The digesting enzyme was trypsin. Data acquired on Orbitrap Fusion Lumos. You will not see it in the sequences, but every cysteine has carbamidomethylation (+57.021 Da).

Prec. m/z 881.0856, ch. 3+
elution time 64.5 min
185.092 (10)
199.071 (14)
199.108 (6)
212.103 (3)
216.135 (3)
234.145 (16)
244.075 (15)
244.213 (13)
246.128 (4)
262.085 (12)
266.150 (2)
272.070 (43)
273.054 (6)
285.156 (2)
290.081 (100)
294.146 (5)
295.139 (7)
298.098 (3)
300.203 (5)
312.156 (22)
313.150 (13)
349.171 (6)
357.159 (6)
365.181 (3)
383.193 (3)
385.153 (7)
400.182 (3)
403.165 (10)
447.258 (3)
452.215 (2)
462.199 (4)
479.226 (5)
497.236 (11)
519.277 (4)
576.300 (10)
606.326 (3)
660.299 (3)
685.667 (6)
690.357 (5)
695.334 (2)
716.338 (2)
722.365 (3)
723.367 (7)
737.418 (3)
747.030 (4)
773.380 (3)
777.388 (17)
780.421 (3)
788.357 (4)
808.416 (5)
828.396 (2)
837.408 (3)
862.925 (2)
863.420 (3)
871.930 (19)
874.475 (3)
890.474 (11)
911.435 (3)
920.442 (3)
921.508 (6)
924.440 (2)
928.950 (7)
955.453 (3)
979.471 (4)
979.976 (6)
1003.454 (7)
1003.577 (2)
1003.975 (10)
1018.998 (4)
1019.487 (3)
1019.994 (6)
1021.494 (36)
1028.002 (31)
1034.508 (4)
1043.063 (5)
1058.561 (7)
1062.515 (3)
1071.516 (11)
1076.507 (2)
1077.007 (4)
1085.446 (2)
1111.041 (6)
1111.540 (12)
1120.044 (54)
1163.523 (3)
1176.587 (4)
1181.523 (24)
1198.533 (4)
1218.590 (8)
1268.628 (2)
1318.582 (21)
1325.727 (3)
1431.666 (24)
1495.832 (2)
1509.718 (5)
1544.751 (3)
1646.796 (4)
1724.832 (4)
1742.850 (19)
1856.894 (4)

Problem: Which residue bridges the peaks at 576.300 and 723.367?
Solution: Subtraction gives 147.067, which matches the residue mass of phenylalanine (F) (147.068).

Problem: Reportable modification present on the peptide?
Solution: Modifications to report: none.

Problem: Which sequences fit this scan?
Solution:
- ECIPSPTNPTILHCPSNFGGLDSK (confidence 99%)

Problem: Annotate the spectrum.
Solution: {"internal PS": 185.092, "internal PT": 199.108, "internal NP": 212.103, "y2-H2O": 216.135, "y2": 234.145, "a2": 262.085, "b2-H2O": 272.070, "b2": 290.081, "internal PTN-H2O": 295.139, "internal HC": 298.098, "internal PTN": 313.150, "y3": 349.171, "internal PSPT": 383.193, "b3-H2O": 385.153, "internal SPTN": 400.182, "b3": 403.165, "internal PSPTN": 497.236, "y5": 519.277, "y6": 576.300, "y13²⁺": 716.338, "internal PTILHC": 722.365, "y7": 723.367, "y21³⁺": 747.030, "y8": 837.408, "y16-H2O²⁺": 862.925, "y16-NH3²⁺": 863.420, "y16²⁺": 871.930, "y17-NH3²⁺": 920.442, "y9": 924.440, "y17²⁺": 928.950, "y18²⁺": 979.471, "y18²⁺ 13C": 979.976, "y19-H2O²⁺": 1018.998, "y19-NH3²⁺": 1019.487, "y19-NH3²⁺ 13C": 1019.994, "y10": 1021.494, "y19²⁺": 1028.002, "y20-H2O²⁺": 1062.515, "y20²⁺": 1071.516, "y21-H2O²⁺": 1111.041, "y21-NH3²⁺": 1111.540, "y21²⁺": 1120.044, "y11-H2O": 1163.523, "y22²⁺": 1176.587, "y11": 1181.523, "y12": 1318.582, "y13": 1431.666, "y14": 1544.751, "y16-H2O": 1724.832, "y16": 1742.850, "y17": 1856.894}